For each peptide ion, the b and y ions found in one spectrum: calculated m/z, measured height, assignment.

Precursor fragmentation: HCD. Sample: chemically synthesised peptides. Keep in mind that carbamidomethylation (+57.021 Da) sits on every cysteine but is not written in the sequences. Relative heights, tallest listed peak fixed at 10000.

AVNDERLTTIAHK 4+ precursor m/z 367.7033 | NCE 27
[147.113 5967] = y1+
[171.113 7026] = b2+
[234.650 832] = y4++
[284.172 4250] = y2+
[285.174 1312] = y5++
[335.698 777] = y6++
[355.209 10000] = y3+
[356.877 1061] = y9+++
[468.293 6597] = y4+
[534.812 5166] = y9++
[569.341 7031] = y5+
[592.325 9150] = y10++
[592.817 5708] = b11++
[649.347 8579] = y11++
[670.388 2362] = y6+

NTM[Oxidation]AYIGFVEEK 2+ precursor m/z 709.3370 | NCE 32
[147.113 1622] = y1+
[216.098 2769] = b2+
[276.155 2561] = y2+
[363.133 2966] = b3+
[405.198 2610] = y3+
[434.170 2137] = b4+
[504.266 2847] = y4+
[528.274 142] = y9++
[597.234 640] = b5+
[601.792 84] = y10++
[651.335 1720] = y5+
[708.356 10000] = y6+
[710.318 224] = b6+
[821.440 6436] = y7+
[984.504 5225] = y8+
[1055.541 5210] = y9+
[1202.576 1299] = y10+

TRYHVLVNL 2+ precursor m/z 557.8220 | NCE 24
[132.102 182] = y1+
[246.145 4768] = y2+
[258.156 229] = b2+
[279.643 83] = b4++
[329.177 1266] = b5++
[345.213 1709] = y3+
[385.719 4124] = b6++
[435.253 6636] = b7++
[458.297 916] = y4+
[492.275 10000] = b8++
[657.347 3042] = b5+
[694.425 139] = y6+
[770.431 3660] = b6+
[857.488 193] = y7+
[869.499 5347] = b7+
[983.542 274] = b8+

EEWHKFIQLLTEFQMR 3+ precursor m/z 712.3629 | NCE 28
[175.119 529] = y1+
[259.092 610] = b2+
[291.147 46] = y4++
[306.159 391] = y2+
[355.666 26] = b5++
[355.668 26] = y5++
[406.192 573] = y6++
[429.201 104] = b6++
[434.218 662] = y3+
[445.172 98] = b3+
[462.734 820] = y7++
[485.743 376] = b7++
[519.276 337] = y8++
[549.772 1122] = b8++
[581.286 2749] = y4+
[583.305 973] = y9++
[606.314 2544] = b9++
[639.847 695] = y10++
[662.856 1273] = b10++
[710.326 3306] = b5+
[710.329 3306] = y5+
[713.380 405] = b11++
[713.382 405] = y11++
[777.429 550] = y12++
[811.377 10000] = y6+
[845.958 698] = y13++
[851.435 49] = b13++
[857.394 339] = b6+
[915.465 97] = b14++
[924.461 4192] = y7+
[938.998 577] = y14++
[970.478 686] = b7+
[1037.545 1873] = y8+
[1098.537 378] = b8+
[1165.603 464] = y9+
[1211.621 299] = b9+
[1278.688 114] = y10+
[1324.705 143] = b10+
[1425.753 111] = b11+
[1425.756 111] = y11+

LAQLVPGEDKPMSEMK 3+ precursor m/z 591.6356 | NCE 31
[147.113 611] = y1+
[185.128 1059] = b2+
[278.153 804] = y2+
[313.187 2135] = b3+
[426.271 508] = b4+
[494.228 116] = y4+
[576.257 640] = y10++
[624.784 10000] = y11++
[674.318 2069] = y12++
[722.321 1470] = y6+
[730.860 549] = y13++
[794.889 344] = y14++
[830.408 443] = y15++
[850.416 522] = y7+
[965.443 146] = y8+
[1151.507 284] = y10+
[1248.560 2328] = y11+

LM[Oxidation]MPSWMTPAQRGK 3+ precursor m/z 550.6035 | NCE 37
[147.113 639] = y1+
[204.134 139] = y2+
[261.127 2502] = b2+
[280.169 107] = y5++
[328.696 2063] = y6++
[360.235 183] = y3+
[379.219 288] = y7++
[392.167 816] = b3+
[488.294 952] = y4+
[537.779 212] = y9++
[559.331 1824] = y5+
[576.252 247] = b5+
[581.295 130] = y10++
[629.822 866] = y11++
[656.384 10000] = y6+
[695.342 154] = y12++
[757.432 3147] = y7+
[762.331 824] = b6+
[888.472 1935] = y8+
[893.372 103] = b7+
[1074.551 748] = y9+
[1161.583 954] = y10+
[1258.636 577] = y11+

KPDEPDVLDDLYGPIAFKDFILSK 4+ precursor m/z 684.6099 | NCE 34
[147.113 1033] = y1+
[226.155 357] = b2+
[234.145 3176] = y2+
[341.182 342] = b3+
[341.656 270] = b6++
[347.229 1647] = y3+
[391.190 396] = b7++
[426.920 131] = y11+++
[447.732 191] = b8++
[460.313 404] = y4+
[470.225 1531] = b4+
[499.289 92] = y8++
[500.282 97] = y13+++
[505.245 178] = b9++
[534.808 441] = y9++
[562.759 295] = b10++
[567.277 64] = b5+
[591.350 281] = y10++
[607.381 935] = y5+
[639.876 2603] = y11++
[668.387 6133] = y12++
[682.304 5249] = b6+
[685.378 476] = y18+++
[722.408 1205] = y6+
[749.919 6646] = y13++
[781.373 10000] = b7+
[806.461 1001] = y14++
[850.503 1057] = y7+
[863.974 1050] = y15++
[894.457 1024] = b8+
[921.488 1481] = y16++
[978.030 174] = y17++
[997.572 1746] = y8+
[1009.484 451] = b9+
[1068.609 1992] = y9+
[1124.511 2556] = b10+
[1181.693 331] = y10+
[1237.595 513] = b11+
[1278.746 601] = y11+
[1335.767 934] = y12+
[1498.830 174] = y13+

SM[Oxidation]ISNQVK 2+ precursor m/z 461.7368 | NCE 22
[147.113 908] = y1+
[235.075 6387] = b2+
[246.181 346] = y2+
[344.703 65] = y6++
[348.159 1133] = b3+
[374.240 203] = y3+
[418.221 1225] = y7++
[435.191 119] = b4+
[488.283 712] = y4+
[575.315 5493] = y5+
[677.292 87] = b6+
[688.399 10000] = y6+
[776.361 456] = b7+

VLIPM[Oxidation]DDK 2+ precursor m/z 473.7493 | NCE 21
[147.113 31] = y1+
[213.160 6621] = b2+
[262.140 235] = y2+
[311.131 325] = y5++
[326.244 1449] = b3+
[367.673 1377] = y6++
[377.167 32] = y3+
[424.215 48] = y7++
[524.202 44] = y4+
[621.255 10000] = y5+
[685.359 49] = b6+
[734.339 5513] = y6+
[847.423 856] = y7+

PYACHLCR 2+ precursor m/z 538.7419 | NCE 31
[175.119 956] = y1+
[261.123 2974] = b2+
[293.150 200] = y4++
[332.160 1298] = b3+
[335.150 1182] = y2+
[373.165 1160] = y5++
[408.684 1598] = y6++
[448.234 1488] = y3+
[490.215 4045] = y7++
[492.191 443] = b4+
[585.293 2411] = y4+
[629.250 464] = b5+
[742.334 359] = b6+
[745.323 3967] = y5+
[816.360 10000] = y6+
[979.424 4841] = y7+

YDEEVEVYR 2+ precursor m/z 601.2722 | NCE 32
[175.119 3174] = y1+
[279.098 10000] = b2+
[333.184 222] = y5++
[338.182 3669] = y2+
[408.140 2627] = b3+
[437.251 4773] = y3+
[537.183 1305] = b4+
[566.293 9756] = y4+
[636.251 163] = b5+
[665.362 9253] = y5+
[765.294 72] = b6+
[794.404 6592] = y6+
[923.447 8677] = y7+
[1038.474 8184] = y8+

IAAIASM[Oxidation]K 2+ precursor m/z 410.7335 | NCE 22
[147.113 140] = y1+
[185.128 6270] = b2+
[256.166 2258] = b3+
[283.154 158] = y5++
[294.148 159] = y2+
[318.673 501] = y6++
[354.191 227] = y7++
[369.250 360] = b4+
[381.180 740] = y3+
[440.287 123] = b5+
[452.217 3438] = y4+
[565.301 2407] = y5+
[636.339 10000] = y6+
[707.376 4790] = y7+

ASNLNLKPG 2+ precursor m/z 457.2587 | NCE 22
[159.076 1467] = b2+
[173.092 10000] = y2+
[273.119 1792] = b3+
[301.187 2084] = y3+
[321.203 86] = y6++
[371.216 110] = b7++
[378.224 1852] = y7++
[386.203 1180] = b4+
[414.271 1317] = y4+
[419.743 85] = b8++
[421.740 1052] = y8++
[500.246 779] = b5+
[528.314 4998] = y5+
[613.330 2484] = b6+
[641.398 2438] = y6+
[741.425 1647] = b7+
[755.441 2761] = y7+
[842.473 610] = y8+

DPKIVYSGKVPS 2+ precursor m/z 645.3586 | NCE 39
[106.050 149] = y1+
[203.103 10000] = y2+
[213.087 640] = b2+
[302.171 341] = y3+
[341.182 1312] = b3+
[430.266 222] = y4+
[454.266 1154] = b4+
[487.287 141] = y5+
[553.334 771] = b5+
[716.398 314] = b6+
[860.451 167] = b8+
[988.546 132] = b9+
[1087.615 107] = b10+